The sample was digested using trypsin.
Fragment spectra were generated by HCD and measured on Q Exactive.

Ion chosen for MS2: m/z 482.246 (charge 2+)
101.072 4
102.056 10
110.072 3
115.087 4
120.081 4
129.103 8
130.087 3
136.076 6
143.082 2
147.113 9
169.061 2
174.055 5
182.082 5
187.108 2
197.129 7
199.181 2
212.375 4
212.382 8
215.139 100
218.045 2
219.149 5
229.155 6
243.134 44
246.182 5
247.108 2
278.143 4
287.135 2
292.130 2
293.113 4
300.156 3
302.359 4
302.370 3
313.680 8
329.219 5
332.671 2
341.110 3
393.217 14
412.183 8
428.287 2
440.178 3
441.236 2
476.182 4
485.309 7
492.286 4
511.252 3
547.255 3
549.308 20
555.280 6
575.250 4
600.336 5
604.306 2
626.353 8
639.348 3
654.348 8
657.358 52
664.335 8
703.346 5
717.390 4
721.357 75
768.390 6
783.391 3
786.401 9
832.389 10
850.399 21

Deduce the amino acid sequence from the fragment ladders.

In neutral form, the 2+ precursor at m/z 482.246 has a mass of 962.477 Da.

From a start of water plus a proton (19.018), the y ions read from the C-terminal end:
y1 147.113: +128.095 = K
y2 246.182: +99.069 = V
y3 393.217: +147.035 = M(+15.99)
y4 492.286: +99.069 = V
y5 549.308: +57.022 = G
y6 664.335: +115.027 = maybe D
y7 721.357: +57.022 = G
y8 850.399: +129.042 = E
From the end of the y ladder to the whole peptide (MH+): 113.09 = L/I

b-ion series, N-terminus onward, starting at 1.007 (a proton):
b2 243.134: +242.127 = a gap consistent with E + L/I, or K + N
b3 300.156: +57.022 = G

What the steps support is LEG[115.027]GVM[+15.9949]VK; they leave the rest open. Each L may be isoleucine.

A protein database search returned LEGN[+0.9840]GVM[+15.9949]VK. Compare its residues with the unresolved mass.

N[+0.9840] weighs 115.027, for the gap of 115.027.
The whole peptide comes to 962.474 Da, against 962.477 measured.

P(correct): 99%
Assigned peaks: 147.11 = y1; 246.18 = y2; 393.22 = y3; 492.29 = y4; 549.31 = y5; 664.34 = y6; 332.67 = y6^2; 721.36 = y7; 850.40 = y8; 243.13 = b2; 300.16 = b3; 129.10 = y1-18; 130.09 = y1-17; 229.16 = y2-17; 329.22 = y3-64; 428.29 = y4-64; 485.31 = y5-64; 600.34 = y6-64; 657.36 = y7-64; 786.40 = y8-64; 832.39 = y8-18; 215.14 = a2; 102.06 = immonium E